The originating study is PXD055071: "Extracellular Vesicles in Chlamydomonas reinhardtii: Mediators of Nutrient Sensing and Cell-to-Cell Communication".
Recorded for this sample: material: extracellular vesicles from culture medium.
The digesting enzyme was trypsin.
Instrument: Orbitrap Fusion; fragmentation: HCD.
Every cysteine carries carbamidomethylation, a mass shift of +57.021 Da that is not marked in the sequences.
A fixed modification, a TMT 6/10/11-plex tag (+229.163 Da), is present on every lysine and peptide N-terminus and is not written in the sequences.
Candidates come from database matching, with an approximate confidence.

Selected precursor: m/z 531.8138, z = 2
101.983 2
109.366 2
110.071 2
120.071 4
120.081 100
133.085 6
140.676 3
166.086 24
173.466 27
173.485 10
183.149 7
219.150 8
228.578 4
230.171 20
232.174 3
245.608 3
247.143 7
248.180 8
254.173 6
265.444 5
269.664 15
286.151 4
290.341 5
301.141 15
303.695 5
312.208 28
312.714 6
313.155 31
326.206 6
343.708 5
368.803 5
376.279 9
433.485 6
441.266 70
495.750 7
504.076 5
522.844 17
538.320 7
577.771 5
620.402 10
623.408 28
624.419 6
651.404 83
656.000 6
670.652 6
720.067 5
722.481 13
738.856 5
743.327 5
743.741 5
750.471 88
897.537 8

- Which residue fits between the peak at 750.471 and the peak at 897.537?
  A residue mass of 147.068, that of phenylalanine (F), matches the observed gap of 147.066.

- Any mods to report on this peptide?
  Nope.

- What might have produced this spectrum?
  1) PNPIVFF (confidence 0.95)

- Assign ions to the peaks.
  166.086 → y1
313.155 → y2
441.266 → b2
538.320 → b3
651.404 → b4
750.471 → b5
897.537 → b6
623.408 → a4
722.481 → a5
219.150 → internal VF-CO
247.143 → internal VF
120.081 → imm F
230.171 → whole tag

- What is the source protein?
  Peptidyl-prolyl cis-trans isomerase (cyp1, O65104), residues 2 to 8; the same sequence is also encoded elsewhere (other genes: 1).

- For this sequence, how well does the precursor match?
  Calculation gives m/z 531.8129, hence an error of +1.7 ppm.